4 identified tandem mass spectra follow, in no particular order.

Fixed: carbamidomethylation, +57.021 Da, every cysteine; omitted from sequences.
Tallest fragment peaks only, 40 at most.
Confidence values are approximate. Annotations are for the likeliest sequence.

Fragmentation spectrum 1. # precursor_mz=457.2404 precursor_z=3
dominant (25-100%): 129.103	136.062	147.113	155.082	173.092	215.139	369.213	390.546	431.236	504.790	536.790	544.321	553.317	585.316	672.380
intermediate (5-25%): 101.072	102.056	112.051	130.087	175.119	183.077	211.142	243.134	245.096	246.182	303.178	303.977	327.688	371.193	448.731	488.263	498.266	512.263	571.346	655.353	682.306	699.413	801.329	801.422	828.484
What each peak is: 147.113: y1, 246.182: y2, 571.346: y5, 828.484: y7, 488.263: y8(2+), 536.790: y9(2+), 585.316: y10(2+), 390.546: y10(3+), 129.103: y1-18, 130.087: y1-17, 504.790: y9-64(2+), 553.317: y10-64(2+), 183.077: b2-18, 102.056: a1, 173.092: a2
First choice: EAPPM[Oxidation]EKPEVVK
How sure: 0.99
Molecular formula: C60H100N14O20S
Matched intensity: 49%
Protein: Small ribosomal subunit protein uS19 (Rps15, P62843)
Location: 66-77
Order not shown by the fragments: E1-A2, E6-K7, P8-V10

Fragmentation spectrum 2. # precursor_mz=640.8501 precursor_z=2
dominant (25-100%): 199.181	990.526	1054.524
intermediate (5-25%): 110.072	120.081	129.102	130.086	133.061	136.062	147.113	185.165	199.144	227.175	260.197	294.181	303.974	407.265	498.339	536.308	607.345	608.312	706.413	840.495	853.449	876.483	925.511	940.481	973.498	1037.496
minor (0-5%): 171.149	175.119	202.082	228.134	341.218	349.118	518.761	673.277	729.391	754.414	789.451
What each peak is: 147.113: y1, 260.197: y2, 407.265: y3, 536.308: y4, 607.345: y5, 706.413: y6, 853.449: y7, 940.481: y8, 1054.524: y9, 227.175: b2, 341.218: b3, 129.102: y1-18, 130.086: y1-17, 789.451: y7-64, 876.483: y8-64, 990.526: y9-64, 1037.496: y9-17, 518.761: y9-18(2+), 199.181: a2, 202.082: NS internal, 228.134: IN internal, 349.118: NSM[Oxidation] internal, 120.081: imm(F)
First choice: LINSM[Oxidation]VAEFLK
How sure: 0.99
Molecular formula: C58H97N13O17S
Matched intensity: 75%
Protein: Adenylyl cyclase-associated protein 2 (Cap2, Q9CYT6)
Location: 52-62
Order not shown by the fragments: none

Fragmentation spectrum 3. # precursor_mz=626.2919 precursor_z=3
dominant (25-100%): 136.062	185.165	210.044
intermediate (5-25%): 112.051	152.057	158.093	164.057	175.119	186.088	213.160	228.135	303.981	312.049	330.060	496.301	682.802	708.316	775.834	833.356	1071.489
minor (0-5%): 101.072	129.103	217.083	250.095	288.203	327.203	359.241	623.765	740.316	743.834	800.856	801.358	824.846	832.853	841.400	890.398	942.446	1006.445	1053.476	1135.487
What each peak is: 175.119: y1, 288.203: y2, 359.241: y3, 496.301: y4, 1006.445: y8, 1135.487: y9, 682.802: y11(2+), 740.316: y12(2+), 775.834: y13(2+), 832.853: y14(2+), 213.160: b2, 327.203: b3, 158.093: y1-17, 841.400: y7-64, 942.446: y8-64, 1071.489: y9-64, 623.765: y10-17(2+), 708.316: y12-64(2+), 743.834: y13-64(2+), 800.856: y14-64(2+), 185.165: a2, 101.072: imm(Q), 801.358: y14-64(2+) M+1
First choice: VLNADTQETM[Oxidation]M[Oxidation]DHALR
How sure: 0.99
Molecular formula: C75H125N23O29S2
Matched intensity: 36%
Protein: Amyloid-beta A4 precursor protein-binding family A member 2 (Apba2, P98084)
Location: 441-456
Order not shown by the fragments: V1-L2, T6-Q7, T9-D12

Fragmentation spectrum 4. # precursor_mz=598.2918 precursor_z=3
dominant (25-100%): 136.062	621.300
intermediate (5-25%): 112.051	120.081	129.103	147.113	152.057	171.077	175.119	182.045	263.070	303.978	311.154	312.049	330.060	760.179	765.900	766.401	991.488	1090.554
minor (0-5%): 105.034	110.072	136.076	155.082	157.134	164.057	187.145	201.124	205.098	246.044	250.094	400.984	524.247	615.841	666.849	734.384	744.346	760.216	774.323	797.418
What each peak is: 175.119: y1, 524.247: y4, 621.300: y5, 311.154: y5(2+), 734.384: y6, 991.488: y8, 1090.554: y9, 666.849: y11(2+), 765.900: y13(2+), 263.070: b2, 136.076: imm(Y), 766.401: y13(2+) M+1
First choice: DM[Oxidation]PTNKVEQIPYGER
How sure: 0.99
Molecular formula: C76H121N21O27S
Matched intensity: 25%
Protein: YLP motif-containing protein 1 (Ylpm1, Q9R0I7)
Location: 889-903
Order not shown by the fragments: D1-M2, P3-T4, N5-K6, E8-Q9, Y12-E14

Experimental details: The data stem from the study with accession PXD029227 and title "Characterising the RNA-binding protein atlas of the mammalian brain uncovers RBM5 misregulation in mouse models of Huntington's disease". The origin of the sample is Mus musculus. Brain hemispheres were dissociated to single cells, UV254-cross-linked or not, lysed in GndHCl and LysC-digested. Lysates were pre-cleared with empty beads (some samples), pulled down with oligo(dT), RNase-treated and trypsin-digested. Peptides were desalted on SCX/C18 StageTips and run by nanoLC-MS/MS on a Q Exactive HF with HCD DDA top12. Proteins were digested with trypsin. Fragmentation = HCD.